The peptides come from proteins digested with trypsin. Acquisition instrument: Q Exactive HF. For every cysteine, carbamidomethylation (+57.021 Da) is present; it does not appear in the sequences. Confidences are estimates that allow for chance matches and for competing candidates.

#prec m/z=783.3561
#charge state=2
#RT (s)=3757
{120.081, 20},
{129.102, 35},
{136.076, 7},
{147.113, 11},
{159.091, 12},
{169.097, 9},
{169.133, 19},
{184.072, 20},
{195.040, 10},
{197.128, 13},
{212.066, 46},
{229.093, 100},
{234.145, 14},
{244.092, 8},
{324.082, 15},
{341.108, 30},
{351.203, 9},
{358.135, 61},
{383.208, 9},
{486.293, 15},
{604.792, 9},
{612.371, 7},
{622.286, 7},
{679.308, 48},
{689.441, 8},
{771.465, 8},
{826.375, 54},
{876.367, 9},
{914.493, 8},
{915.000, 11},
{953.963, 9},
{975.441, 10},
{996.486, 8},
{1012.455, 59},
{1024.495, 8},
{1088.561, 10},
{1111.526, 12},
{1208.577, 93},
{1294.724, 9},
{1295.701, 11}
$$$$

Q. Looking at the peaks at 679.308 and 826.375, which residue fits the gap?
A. The gap amounts to 147.067; the matching residue is phenylalanine (F) at residue mass 147.068.

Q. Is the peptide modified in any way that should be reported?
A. No reportable modification.

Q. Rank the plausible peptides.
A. NNEPVWFGCEVSK
Confidence in the match: 99%
Other possibilities: n/a

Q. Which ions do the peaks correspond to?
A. y1 = 147.113, y2 = 234.145, y5 = 622.286, y6 = 679.308, y7 = 826.375, y8 = 1012.455, y9 = 1111.526, y10 = 1208.577, y10^2 = 604.792, b2 = 229.093, b3 = 358.135, y1-H2O = 129.102, b2-NH3 = 212.066, b3-NH3 = 341.108, int PV-CO = 169.133, int PV = 197.128, int NE = 244.092, int PVW = 383.208, imm(F) = 120.081, imm(W) = 159.091

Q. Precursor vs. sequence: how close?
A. Calc. m/z 783.3563, error -0.2 ppm.

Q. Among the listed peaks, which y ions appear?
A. y1, y2, y5, y6, y7, y8, y9 and y10.